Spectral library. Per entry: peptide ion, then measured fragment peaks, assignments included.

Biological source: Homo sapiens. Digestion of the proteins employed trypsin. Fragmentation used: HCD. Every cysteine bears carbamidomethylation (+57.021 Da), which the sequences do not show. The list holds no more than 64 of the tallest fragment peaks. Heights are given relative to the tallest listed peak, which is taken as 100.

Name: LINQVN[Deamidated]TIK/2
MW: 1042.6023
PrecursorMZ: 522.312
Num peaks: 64
110.073 5
120.082 7
129.104 14 y1-H2O+
130.088 7 y1-NH3+
132.078 4
147.114 12 y1+
149.046 6
159.093 3
175.121 6
196.146 4
197.130 3
199.183 100 a2+
210.081 4
226.085 6
227.178 16 b2+
228.136 3 internal IN
232.063 3
243.111 16 internal NQ
260.200 4 y2+
266.163 4
281.053 5
282.055 6
283.052 9
284.173 3
293.080 4
299.065 13
300.065 15
301.062 23
342.180 9 internal NQV
346.977 5
361.188 7
361.248 13 y3+
391.710 5
392.206 5
417.040 4
418.040 4
420.214 5
420.711 5
450.229 4
450.731 6
458.265 3 y4-H2O+
460.255 7
462.288 5
476.277 15 y4+
480.298 8
513.280 6
540.243 5
541.237 4
558.257 6
574.359 3
575.346 17 y5+
636.306 4
653.332 4
685.394 4 y6-H2O+
686.386 6 y6-NH3+
703.406 7 y6+
709.441 4
782.412 5
799.438 5 y7-H2O+
800.424 15 y7-NH3+
802.411 8
816.464 10
817.450 62 y7+
930.536 7 y8+
Reliability: 99%